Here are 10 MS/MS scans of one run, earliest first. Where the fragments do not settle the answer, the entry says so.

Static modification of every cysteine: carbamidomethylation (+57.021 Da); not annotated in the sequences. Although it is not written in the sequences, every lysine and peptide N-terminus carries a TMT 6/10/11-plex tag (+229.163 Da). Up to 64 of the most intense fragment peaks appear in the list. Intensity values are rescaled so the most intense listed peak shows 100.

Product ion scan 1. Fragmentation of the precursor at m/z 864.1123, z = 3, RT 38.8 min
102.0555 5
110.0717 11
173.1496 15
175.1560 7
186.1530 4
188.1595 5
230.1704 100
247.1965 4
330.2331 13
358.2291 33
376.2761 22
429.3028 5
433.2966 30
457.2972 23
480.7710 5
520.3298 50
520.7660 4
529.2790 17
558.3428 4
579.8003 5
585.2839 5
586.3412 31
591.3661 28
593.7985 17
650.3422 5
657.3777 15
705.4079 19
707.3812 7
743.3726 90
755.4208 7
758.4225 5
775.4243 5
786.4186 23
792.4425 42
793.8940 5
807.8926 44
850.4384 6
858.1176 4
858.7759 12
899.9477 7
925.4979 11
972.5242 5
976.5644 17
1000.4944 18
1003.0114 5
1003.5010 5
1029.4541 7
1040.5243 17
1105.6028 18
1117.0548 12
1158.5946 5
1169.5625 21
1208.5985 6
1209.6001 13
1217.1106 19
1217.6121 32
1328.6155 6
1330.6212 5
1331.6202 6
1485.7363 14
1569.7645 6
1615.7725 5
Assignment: QVEAERDELADELASNASGK (0.99)
Ion assignments: [(376.2761, "y1"), (433.2966, "y2"), (520.3298, "y3"), (591.3661, "y4"), (705.4079, "y5"), (792.4425, "y6"), (976.5644, "y8"), (1105.6028, "y9"), (1003.0114, "y17^2"), (1117.0548, "y19^2"), (358.2291, "b1"), (457.2972, "b2"), (586.3412, "b3"), (657.3777, "b4"), (786.4186, "b5"), (529.2790, "b7^2"), (593.7985, "b8^2"), (650.3422, "b9^2"), (1485.7363, "b11"), (743.3726, "b11^2"), (807.8926, "b12^2"), (899.9477, "b14^2"), (1000.4944, "b16^2"), (925.4979, "b6-NH3"), (1040.5243, "b7-NH3"), (520.7660, "b7-NH3^2"), (1169.5625, "b8-NH3"), (585.2839, "b8-NH3^2"), (330.2331, "a1"), (429.3028, "a2"), (558.3428, "a3"), (758.4225, "a5"), (858.1176, "parent-H2O^3"), (102.0555, "E immonium"), (230.1704, "intact tag")]

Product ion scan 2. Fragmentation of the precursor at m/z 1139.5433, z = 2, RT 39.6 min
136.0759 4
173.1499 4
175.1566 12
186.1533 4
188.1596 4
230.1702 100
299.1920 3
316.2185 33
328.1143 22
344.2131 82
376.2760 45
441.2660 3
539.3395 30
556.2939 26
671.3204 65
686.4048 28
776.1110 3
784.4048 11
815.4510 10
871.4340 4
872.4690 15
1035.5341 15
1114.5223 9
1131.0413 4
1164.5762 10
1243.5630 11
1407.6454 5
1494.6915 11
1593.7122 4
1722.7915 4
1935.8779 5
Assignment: NPDDISNEEYGEFYK (0.99)
Ion assignments: [(376.2760, "y1"), (539.3395, "y2"), (686.4048, "y3"), (815.4510, "y4"), (872.4690, "y5"), (1035.5341, "y6"), (1164.5762, "y7"), (1494.6915, "y10"), (1722.7915, "y12"), (344.2131, "b1"), (441.2660, "b2"), (556.2939, "b3"), (671.3204, "b4"), (784.4048, "b5"), (871.4340, "b6"), (1114.5223, "b8"), (1243.5630, "b9"), (316.2185, "a1"), (1131.0413, "parent-NH3^2"), (328.1143, "internal PDD"), (136.0759, "Y immonium"), (230.1702, "intact tag")]

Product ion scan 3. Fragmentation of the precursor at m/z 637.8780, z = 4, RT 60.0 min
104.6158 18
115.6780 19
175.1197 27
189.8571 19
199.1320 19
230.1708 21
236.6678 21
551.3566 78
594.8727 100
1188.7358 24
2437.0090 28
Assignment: KISSVQSIVPALEIANQHR (0.60)
Ion assignments: [(175.1197, "y1"), (551.3566, "b6^2"), (1188.7358, "b7"), (594.8727, "b7^2"), (230.1708, "intact tag")]

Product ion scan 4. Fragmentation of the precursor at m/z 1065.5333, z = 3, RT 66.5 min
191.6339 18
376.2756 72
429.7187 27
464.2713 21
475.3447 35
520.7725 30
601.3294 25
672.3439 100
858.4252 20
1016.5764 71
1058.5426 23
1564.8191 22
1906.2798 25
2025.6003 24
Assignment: AYHEQLSVADITNACFEPANQMVK (0.90)
Ion assignments: [(376.2756, "y1"), (475.3447, "y2"), (1016.5764, "y7"), (464.2713, "b2"), (601.3294, "b3"), (858.4252, "b5"), (429.7187, "b5^2"), (1058.5426, "b7"), (672.3439, "b10^2"), (520.7725, "b7-H2O^2")]

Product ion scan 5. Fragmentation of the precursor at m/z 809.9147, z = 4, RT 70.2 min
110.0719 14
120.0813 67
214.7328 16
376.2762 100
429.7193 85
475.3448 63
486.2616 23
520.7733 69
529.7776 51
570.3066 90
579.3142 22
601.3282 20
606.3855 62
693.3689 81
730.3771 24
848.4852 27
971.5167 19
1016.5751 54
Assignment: AYHEQLSVVEITNACFEPANQMVK (0.99)
Ion assignments: [(376.2762, "y1"), (475.3448, "y2"), (606.3855, "y3"), (848.4852, "y5"), (1016.5751, "y7"), (601.3282, "b3"), (730.3771, "b4"), (429.7193, "b5^2"), (971.5167, "b6"), (486.2616, "b6^2"), (529.7776, "b7^2"), (579.3142, "b8^2"), (693.3689, "b10^2"), (520.7733, "b7-H2O^2"), (570.3066, "b8-H2O^2"), (110.0719, "H immonium"), (120.0813, "F immonium")]

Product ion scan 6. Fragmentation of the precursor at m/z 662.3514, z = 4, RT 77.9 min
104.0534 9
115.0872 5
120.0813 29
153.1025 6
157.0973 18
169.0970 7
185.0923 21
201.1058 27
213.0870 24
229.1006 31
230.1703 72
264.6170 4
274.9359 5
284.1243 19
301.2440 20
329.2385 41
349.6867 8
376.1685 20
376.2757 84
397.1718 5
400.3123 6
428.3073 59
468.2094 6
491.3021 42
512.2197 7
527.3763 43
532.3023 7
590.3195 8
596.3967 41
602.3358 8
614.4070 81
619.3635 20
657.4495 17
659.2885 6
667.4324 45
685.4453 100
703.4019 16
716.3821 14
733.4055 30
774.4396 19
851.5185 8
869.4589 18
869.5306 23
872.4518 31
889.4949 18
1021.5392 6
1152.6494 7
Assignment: VVVSAPSPDAPMFVMGVNQDK (0.99)
Ion assignments: [(376.2757, "y1"), (491.3021, "y2"), (619.3635, "y3"), (733.4055, "y4"), (889.4949, "y6"), (329.2385, "b1"), (428.3073, "b2"), (527.3763, "b3"), (614.4070, "b4"), (685.4453, "b5"), (869.5306, "b7"), (1152.6494, "b10"), (602.3358, "y3-NH3"), (716.3821, "y4-NH3"), (596.3967, "b4-H2O"), (667.4324, "b5-H2O"), (851.5185, "b7-H2O"), (301.2440, "a1"), (400.3123, "a2"), (657.4495, "a5"), (157.0973, "internal GV"), (169.0970, "internal AP"), (185.0923, "internal PS"), (201.1058, "internal PM-CO"), (213.0870, "internal PD"), (229.1006, "internal PM"), (284.1243, "internal PDA"), (376.1685, "internal PMF"), (397.1718, "internal PSPD"), (468.2094, "internal PSPDA"), (512.2197, "internal PDAPM"), (659.2885, "internal PDAPMF"), (104.0534, "M immonium"), (120.0813, "F immonium"), (230.1703, "intact tag")]

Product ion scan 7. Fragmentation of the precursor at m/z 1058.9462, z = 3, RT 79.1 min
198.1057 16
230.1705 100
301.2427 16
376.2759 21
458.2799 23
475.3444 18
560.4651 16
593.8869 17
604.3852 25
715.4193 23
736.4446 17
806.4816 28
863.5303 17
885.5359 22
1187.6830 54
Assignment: VETGVLKPGMVVTFAPANVTTEVK (0.90)
Ion assignments: [(376.2759, "y1"), (475.3444, "y2"), (604.3852, "y3"), (806.4816, "y5"), (1187.6830, "y9"), (458.2799, "b2"), (715.4193, "b5"), (885.5359, "b13^2"), (301.2427, "a1"), (230.1705, "intact tag")]

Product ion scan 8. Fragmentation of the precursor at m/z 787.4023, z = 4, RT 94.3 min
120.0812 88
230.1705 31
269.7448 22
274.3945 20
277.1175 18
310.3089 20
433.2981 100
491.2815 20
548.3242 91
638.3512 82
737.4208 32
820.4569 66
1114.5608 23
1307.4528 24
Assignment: GFGFVTFENPDDAKDALEGMNGK (0.60)
Ion assignments: [(433.2981, "y2"), (491.2815, "b3"), (638.3512, "b4"), (737.4208, "b5"), (820.4569, "b6-H2O"), (277.1175, "internal FE"), (120.0812, "F immonium"), (230.1705, "intact tag")]

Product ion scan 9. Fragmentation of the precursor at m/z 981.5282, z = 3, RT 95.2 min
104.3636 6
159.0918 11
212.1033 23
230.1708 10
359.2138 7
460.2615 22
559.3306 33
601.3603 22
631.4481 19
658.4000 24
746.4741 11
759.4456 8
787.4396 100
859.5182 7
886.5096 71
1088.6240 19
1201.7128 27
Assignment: ETVVEVPNITWEDIGGLDDVKR (0.90)
Ion assignments: [(631.4481, "y3"), (746.4741, "y4"), (1088.6240, "y8"), (1201.7128, "y9"), (601.3603, "y9^2"), (359.2138, "b1"), (460.2615, "b2"), (559.3306, "b3"), (658.4000, "b4"), (787.4396, "b5"), (886.5096, "b6"), (759.4456, "a5"), (212.1033, "internal PN"), (159.0918, "W immonium"), (230.1708, "intact tag")]

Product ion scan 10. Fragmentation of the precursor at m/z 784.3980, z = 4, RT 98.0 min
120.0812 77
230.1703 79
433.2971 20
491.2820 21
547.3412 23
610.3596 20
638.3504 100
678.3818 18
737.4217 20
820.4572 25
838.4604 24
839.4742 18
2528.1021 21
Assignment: GFGFVTFENPEDAKDAMAAMNGK (0.90)
Ion assignments: [(433.2971, "y2"), (547.3412, "y3"), (678.3818, "y4"), (820.4572, "y6"), (491.2820, "b3"), (638.3504, "b4"), (737.4217, "b5"), (838.4604, "b6"), (610.3596, "a4"), (120.0812, "F immonium"), (230.1703, "intact tag")]

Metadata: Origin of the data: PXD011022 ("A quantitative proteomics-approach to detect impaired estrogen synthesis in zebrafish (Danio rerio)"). The specimen is from Danio rerio. Experimental condition: material: testis; time: 21 days exposure. Cleavage enzyme: trypsin. MS instrument: Q Exactive.